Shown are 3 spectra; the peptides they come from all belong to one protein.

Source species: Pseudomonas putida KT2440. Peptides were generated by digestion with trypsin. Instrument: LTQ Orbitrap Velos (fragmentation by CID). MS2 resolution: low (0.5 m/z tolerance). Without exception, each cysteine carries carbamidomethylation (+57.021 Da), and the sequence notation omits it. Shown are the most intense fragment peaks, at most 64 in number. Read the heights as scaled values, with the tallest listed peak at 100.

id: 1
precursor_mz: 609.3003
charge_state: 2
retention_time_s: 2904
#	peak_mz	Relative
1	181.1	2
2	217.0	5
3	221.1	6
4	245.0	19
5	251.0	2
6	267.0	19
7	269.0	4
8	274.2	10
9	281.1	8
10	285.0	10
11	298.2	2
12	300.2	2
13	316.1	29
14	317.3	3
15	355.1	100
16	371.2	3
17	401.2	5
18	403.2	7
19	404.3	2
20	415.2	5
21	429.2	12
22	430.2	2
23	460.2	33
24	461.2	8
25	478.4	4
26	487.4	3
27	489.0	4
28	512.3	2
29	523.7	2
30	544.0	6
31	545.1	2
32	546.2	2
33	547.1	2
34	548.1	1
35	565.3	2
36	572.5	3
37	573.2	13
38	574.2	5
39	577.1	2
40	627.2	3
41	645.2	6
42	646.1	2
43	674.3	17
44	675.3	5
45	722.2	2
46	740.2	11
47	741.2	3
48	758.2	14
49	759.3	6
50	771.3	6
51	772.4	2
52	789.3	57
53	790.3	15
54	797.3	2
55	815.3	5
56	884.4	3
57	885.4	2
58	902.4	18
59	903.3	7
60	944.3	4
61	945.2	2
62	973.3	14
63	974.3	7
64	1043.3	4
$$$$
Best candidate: DEALDTLGEVR
Match confidence: 99%
Ions assigned: 217.0 = a(2) | 245.0 = b(2) | 274.2 = y(2) | 298.2 = b(3)-H2O | 316.1 = b(3) | 401.2 = a(4) | 403.2 = y(3) | 404.3 = y(3) 13C | 429.2 = b(4) | 430.2 = b(4) 13C | 460.2 = y(4) | 461.2 = y(4) 13C | 487.4 = y(9)++ | 544.0 = b(5) | 545.1 = b(5) 13C | 573.2 = y(5) | 574.2 = y(5) 13C | 627.2 = b(6)-H2O | 645.2 = b(6) | 646.1 = b(6) 13C | 674.3 = y(6) | 675.3 = y(6) 13C | 740.2 = b(7)-H2O | 741.2 = b(7)-H2O 13C | 758.2 = b(7) | 759.3 = b(7) 13C | 771.3 = y(7)-H2O | 789.3 = y(7) | 790.3 = y(7) 13C | 797.3 = b(8)-H2O | 815.3 = b(8) | 884.4 = y(8)-H2O | 902.4 = y(8) | 903.3 = y(8) 13C | 944.3 = b(9) | 945.2 = b(9) 13C | 973.3 = y(9) | 974.3 = y(9) 13C | 1043.3 = b(10)

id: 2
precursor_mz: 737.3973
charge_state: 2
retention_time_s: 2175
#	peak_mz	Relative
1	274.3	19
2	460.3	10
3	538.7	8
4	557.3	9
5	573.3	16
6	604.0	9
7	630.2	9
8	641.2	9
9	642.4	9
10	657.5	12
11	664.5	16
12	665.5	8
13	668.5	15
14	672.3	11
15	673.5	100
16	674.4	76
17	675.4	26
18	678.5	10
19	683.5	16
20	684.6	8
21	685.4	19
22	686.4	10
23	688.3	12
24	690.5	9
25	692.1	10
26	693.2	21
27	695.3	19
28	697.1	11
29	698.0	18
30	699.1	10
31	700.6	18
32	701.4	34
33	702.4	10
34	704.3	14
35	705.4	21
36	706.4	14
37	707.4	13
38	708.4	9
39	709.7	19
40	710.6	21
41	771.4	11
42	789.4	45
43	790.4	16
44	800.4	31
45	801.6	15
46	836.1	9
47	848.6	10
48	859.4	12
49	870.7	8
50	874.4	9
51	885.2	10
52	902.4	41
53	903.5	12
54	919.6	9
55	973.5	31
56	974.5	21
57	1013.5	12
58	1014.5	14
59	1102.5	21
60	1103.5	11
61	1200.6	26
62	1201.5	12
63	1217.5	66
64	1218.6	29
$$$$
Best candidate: KKDEALDTLGEVR
Match confidence: 99%
Ions assigned: 274.3 = y(2) | 460.3 = y(4) | 573.3 = y(5) | 673.5 = y(12)++ | 674.4 = y(6) | 675.4 = y(6) 13C | 685.4 = b(6) | 686.4 = b(6) 13C | 789.4 = y(7) | 790.4 = y(7) 13C | 800.4 = b(7) | 801.6 = b(7) 13C | 902.4 = y(8) | 903.5 = y(8) 13C | 973.5 = y(9) | 974.5 = y(9) 13C | 1014.5 = b(9) | 1102.5 = y(10) | 1103.5 = y(10) 13C | 1200.6 = b(11) | 1201.5 = b(11) 13C | 1217.5 = y(11) | 1218.6 = y(11) 13C

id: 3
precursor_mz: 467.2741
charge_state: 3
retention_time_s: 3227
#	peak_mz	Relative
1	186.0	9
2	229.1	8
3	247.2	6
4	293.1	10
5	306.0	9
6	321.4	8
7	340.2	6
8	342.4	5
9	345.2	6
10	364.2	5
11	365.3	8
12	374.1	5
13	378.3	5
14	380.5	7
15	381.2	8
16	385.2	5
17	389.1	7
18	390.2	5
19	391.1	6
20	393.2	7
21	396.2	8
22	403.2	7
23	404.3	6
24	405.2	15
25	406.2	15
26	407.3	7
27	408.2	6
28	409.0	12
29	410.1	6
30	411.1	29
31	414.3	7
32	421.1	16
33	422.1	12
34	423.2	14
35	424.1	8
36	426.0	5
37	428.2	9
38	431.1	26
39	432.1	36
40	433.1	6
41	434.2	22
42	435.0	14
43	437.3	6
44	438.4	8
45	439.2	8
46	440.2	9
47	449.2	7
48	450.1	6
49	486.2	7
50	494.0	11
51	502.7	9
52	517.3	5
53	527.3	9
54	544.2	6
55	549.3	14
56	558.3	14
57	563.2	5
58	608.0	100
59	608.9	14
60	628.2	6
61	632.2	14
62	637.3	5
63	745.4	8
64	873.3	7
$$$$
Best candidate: GKVEIQLDKIEK
Match confidence: 99%
Ions assigned: 186.0 = b(2) | 389.1 = y(3) | 396.2 = b(4)-H2O | 414.3 = b(4) | 428.2 = y(7)-H2O++ | 437.3 = y(7)++ | 494.0 = y(8)++ | 517.3 = y(4) | 527.3 = b(5) | 558.3 = y(9)++ | 608.0 = y(10)++ | 632.2 = y(5) | 637.3 = b(6)-H2O | 745.4 = y(6) | 873.3 = y(7)

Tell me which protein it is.
Poly granule-associated protein (PP_5008, Q88D20).

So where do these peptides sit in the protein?
KKDEALDTLGEVR (8-20), DEALDTLGEVR (10-20), GKVEIQLDKIEK (86-97).

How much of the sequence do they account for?
The covered part amounts to 25 of 139 residues (18%).